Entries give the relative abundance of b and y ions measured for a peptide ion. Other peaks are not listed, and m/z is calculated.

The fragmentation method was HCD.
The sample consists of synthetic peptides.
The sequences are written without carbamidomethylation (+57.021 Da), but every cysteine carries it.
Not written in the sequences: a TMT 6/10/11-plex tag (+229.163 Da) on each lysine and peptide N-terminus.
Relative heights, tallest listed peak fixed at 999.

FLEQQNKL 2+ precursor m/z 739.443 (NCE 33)
(673.895,999) b(7)²⁺;
(377.239,490) b(1);
(1101.646,330) y(7);
(619.365,250) b(3);
(859.520,180) y(5);
(490.323,170) b(2);
(988.562,170) y(6);
(747.424,130) b(4);
(489.360,90) y(2);
(603.403,80) y(3);
(875.482,80) b(5);
(989.525,80) b(6)

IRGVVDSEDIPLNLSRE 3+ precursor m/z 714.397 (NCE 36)
(600.825,999) b(9)²⁺;
(828.457,420) y(7);
(435.274,410) b(6)²⁺;
(657.367,140) b(10)²⁺;
(618.321,130) y(5);
(414.732,120) y(7)²⁺;
(1200.642,110) b(9);
(731.405,100) y(6);
(543.311,80) b(8)²⁺;
(941.541,70) y(8);
(391.194,30) y(3);
(478.790,30) b(7)²⁺;
(504.278,30) y(4);
(705.893,30) b(11)²⁺;
(869.541,30) b(6);
(1272.643,30) y(11);
(377.760,20) b(5)²⁺;
(819.457,20) b(13)²⁺;
(1056.568,20) y(9);
(328.226,10) b(4)²⁺;
(762.435,10) b(12)²⁺;
(1313.726,10) b(10)

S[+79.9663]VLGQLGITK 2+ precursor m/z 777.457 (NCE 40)
(477.323,999) y(2);
(647.429,889) y(4);
(376.276,799) y(1);
(397.169,500) b(1);
(760.513,460) y(5);
(945.593,380) y(7);
(590.407,240) y(3);
(1058.677,230) y(8);
(609.321,120) b(3);
(1157.745,100) y(9);
(794.401,80) b(5);
(888.572,80) y(6);
(496.237,40) b(2);
(666.343,40) b(4);
(907.485,30) b(6);
(964.507,20) b(7)